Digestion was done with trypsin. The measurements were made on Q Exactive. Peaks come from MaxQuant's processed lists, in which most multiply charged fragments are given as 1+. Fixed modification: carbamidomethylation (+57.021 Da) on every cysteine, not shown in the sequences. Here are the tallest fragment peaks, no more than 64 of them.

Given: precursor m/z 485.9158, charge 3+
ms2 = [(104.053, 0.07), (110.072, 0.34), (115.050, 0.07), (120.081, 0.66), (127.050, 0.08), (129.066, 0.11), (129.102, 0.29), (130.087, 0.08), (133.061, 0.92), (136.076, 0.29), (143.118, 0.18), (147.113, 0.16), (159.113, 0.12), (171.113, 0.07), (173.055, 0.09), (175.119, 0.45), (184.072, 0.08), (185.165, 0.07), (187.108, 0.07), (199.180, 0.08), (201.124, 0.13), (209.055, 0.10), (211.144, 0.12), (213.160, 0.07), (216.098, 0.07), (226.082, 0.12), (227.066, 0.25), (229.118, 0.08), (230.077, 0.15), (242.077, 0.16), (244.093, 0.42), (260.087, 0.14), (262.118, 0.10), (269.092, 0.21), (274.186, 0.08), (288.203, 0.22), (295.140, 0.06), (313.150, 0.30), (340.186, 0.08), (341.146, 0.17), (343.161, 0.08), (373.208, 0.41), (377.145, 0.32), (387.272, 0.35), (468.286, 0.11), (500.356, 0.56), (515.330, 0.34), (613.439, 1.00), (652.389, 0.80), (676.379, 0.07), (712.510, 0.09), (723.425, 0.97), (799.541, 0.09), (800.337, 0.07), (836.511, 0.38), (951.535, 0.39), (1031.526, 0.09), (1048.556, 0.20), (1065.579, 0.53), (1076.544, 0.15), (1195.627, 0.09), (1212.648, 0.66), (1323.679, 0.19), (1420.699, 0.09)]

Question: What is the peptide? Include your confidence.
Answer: DQFNDIAHQIVR
Estimated probability: 0.99
Alternatives: none

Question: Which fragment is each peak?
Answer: 175.119 is y1, 274.186 is y2, 387.272 is y3, 515.330 is y4, 652.389 is y5, 723.425 is y6, 836.511 is y7, 951.535 is y8, 1065.579 is y9, 1212.648 is y10, 244.093 is b2, 1048.556 is y9-17, 1195.627 is y10-17, 1323.679 is y11-17, 226.082 is b2-18, 227.066 is b2-17, 216.098 is a2, 185.165 is internal IV-28, 201.124 is internal DI-28, 213.160 is internal IV, 229.118 is internal DI, 230.077 is internal ND, 262.118 is internal FN, 343.161 is internal NDI, 377.145 is internal FND, 110.072 is Imm-H, 120.081 is Imm-F

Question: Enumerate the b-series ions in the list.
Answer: b2.